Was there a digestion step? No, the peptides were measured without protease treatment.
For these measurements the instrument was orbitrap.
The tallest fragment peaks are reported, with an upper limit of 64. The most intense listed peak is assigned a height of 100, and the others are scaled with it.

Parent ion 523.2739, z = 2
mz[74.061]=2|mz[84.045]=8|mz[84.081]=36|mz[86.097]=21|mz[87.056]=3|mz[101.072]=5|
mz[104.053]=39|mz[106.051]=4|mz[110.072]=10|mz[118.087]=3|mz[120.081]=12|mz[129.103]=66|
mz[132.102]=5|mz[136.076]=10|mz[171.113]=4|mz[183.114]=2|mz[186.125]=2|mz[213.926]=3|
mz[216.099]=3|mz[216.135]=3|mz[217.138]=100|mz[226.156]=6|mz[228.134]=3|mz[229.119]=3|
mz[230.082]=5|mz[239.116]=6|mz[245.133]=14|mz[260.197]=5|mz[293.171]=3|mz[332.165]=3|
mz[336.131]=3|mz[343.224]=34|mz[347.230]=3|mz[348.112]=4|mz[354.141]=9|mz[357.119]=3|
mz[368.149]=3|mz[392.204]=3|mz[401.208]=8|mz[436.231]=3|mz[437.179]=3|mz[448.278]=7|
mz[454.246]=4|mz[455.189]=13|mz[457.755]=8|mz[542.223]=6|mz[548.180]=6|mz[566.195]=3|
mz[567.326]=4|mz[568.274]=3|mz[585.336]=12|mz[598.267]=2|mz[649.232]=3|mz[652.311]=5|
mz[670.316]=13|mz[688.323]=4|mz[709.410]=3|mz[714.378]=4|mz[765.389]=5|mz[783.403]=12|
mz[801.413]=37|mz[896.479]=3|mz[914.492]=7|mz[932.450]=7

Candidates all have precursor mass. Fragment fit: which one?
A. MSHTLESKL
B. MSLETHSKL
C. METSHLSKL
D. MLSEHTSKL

Choice D (MLSEHTSKL). b and y ions matched: 5 for A, 9 for B, 5 for C and 14 for D.

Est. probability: 99%
Annotated peaks:
mz,ion
132.102,y1+
260.197,y2+
347.230,y3+
448.278,y4+
585.336,y5+
293.171,y5++
714.378,y6+
801.413,y7+
401.208,y7++
914.492,y8+
457.755,y8++
245.133,b2+
332.165,b3+
598.267,b5+
567.326,y5-H2O+
783.403,y7-H2O+
392.204,y7-H2O++
896.479,y8-H2O+
217.138,a2+
216.135,int(SK)
239.116,int(HT)
336.131,int(SEH-H2O)
354.141,int(SEH)
455.189,int(SEHT)
74.061,imm. T
84.045,imm. E-H2O
84.081,imm. K-NH3
86.097,imm. L/I
104.053,imm. M
110.072,imm. H